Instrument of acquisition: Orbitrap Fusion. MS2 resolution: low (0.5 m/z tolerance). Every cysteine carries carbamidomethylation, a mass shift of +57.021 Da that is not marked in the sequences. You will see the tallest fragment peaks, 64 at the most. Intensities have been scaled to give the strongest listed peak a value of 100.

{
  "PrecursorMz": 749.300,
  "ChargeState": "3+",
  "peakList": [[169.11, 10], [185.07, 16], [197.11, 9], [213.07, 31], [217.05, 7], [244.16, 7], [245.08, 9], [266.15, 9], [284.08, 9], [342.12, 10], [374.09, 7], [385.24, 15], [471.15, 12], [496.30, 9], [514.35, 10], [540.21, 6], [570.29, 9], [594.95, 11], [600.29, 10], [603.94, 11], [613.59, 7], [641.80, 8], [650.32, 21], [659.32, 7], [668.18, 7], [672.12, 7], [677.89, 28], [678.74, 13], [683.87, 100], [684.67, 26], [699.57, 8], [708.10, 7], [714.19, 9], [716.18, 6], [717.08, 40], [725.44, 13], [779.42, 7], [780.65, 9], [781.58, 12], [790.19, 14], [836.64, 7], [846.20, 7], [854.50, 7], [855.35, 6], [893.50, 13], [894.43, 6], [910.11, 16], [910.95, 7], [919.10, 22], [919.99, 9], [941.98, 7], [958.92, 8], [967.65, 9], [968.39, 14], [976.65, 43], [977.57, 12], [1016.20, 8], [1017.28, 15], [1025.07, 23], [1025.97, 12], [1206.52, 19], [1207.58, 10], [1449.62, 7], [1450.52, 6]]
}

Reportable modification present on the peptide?
Yes - phosphorylation on S10, a heavy SILAC label on K14 and a heavy SILAC label on K18.

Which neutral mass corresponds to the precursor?
From (m/z − 1.00728) × 3 we get 2244.878 Da.

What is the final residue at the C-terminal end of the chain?
The residue is lysine (K).

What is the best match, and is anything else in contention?
#1 VPDEEENEES[Phospho]DNEK[Label:13C(6)15N(2)]ETEK[Label:13C(6)15N(2)] [very high, 99%]

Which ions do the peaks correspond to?
mz,ion
683.87,y17-H3PO4³⁺ or y16³⁺
976.65,y16-H3PO4²⁺
717.08,parent-H3PO4³⁺
919.10,y15-H3PO4²⁺
650.32,y5
1206.52,y10-H3PO4
385.24,y3
893.50,y7
725.44,b12-H2O²⁺ or y12-H3PO4²⁺
603.94,y10-H3PO4²⁺
169.11,a2
514.35,y4
1207.58,y10-H3PO4 isotope
570.29,b5
496.30,y4-H2O
284.08,y2 or a3
266.15,y2-H2O
197.11,b2
958.92,y15-H2O²⁺
779.42,y6
854.50,y14-H3PO4²⁺
894.43,y7 isotope

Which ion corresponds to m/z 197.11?
m/z 197.11, ion b2, the first 2 residues (VP), charge 1+.

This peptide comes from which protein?
DNA topoisomerase 2-alpha (TOP2A, P11388), residues 1097 to 1114.